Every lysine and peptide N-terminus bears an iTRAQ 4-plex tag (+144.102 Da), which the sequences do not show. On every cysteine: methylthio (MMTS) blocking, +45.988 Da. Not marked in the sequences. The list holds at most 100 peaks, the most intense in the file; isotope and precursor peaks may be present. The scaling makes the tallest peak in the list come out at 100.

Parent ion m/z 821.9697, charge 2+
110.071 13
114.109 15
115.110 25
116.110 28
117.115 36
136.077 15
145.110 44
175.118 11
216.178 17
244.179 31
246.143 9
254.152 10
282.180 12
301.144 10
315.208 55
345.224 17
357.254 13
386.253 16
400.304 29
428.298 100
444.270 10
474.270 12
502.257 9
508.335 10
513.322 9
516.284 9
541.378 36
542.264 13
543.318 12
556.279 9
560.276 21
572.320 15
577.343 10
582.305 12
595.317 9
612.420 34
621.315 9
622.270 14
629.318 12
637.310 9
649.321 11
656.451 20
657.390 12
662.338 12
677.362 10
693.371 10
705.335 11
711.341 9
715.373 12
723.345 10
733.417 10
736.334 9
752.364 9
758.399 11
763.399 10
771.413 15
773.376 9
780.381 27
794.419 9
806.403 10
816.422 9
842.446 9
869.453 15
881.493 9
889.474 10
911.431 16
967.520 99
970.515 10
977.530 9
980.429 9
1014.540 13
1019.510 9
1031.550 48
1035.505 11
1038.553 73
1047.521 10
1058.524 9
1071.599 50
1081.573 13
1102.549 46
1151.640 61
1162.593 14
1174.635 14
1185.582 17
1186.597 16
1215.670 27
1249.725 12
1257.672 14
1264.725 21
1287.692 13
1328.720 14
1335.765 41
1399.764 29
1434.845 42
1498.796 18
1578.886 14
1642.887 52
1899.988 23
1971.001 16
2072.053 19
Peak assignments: 175.118 (y1 +R); 345.224 (y3 +GL); 474.270 (y4 +E); 1102.549 (y10); 1328.720 (y12 +LI); 1399.764 (y13 +A); 244.179 (b1 +V); 315.208 (b2 +A); 428.298 (b3 +L); 541.378 (b4 +I); 612.420 (b5 +A); 967.520 (y9-CH4SO); 1038.553 (y10-CH4SO); 1264.725 (y12-CH4SO); 1335.765 (y13-CH4SO); 1151.640 (b10-H2O); 216.178 (a1); 400.304 (a3); 282.180 (int(IAP)); 145.110 (cleaved tag); 114.109 (reporter); 115.110 (reporter); 116.110 (reporter); 117.115 (reporter)
ID: VALIAPIAM(+15.99)EEGLR
Confidence: 99%
Calculated monoisotopic mass: 1641.9246 Da
Precursor mass error: +0.2 ppm
Explained intensity: 45%
Bonds covered: 8 of 13
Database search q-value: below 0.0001
Neutral mass: 1641.925 Da

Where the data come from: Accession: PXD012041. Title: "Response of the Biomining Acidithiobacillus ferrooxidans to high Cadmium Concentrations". The specimen is from Acidithiobacillus ferrooxidans ATCC 53993. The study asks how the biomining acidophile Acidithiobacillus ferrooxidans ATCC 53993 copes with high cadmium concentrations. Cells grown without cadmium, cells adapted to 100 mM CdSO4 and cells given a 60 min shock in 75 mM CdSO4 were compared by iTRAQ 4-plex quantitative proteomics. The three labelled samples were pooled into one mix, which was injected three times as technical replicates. Proteolytic enzyme: trypsin. Mass spectrometer: TripleTOF 5600.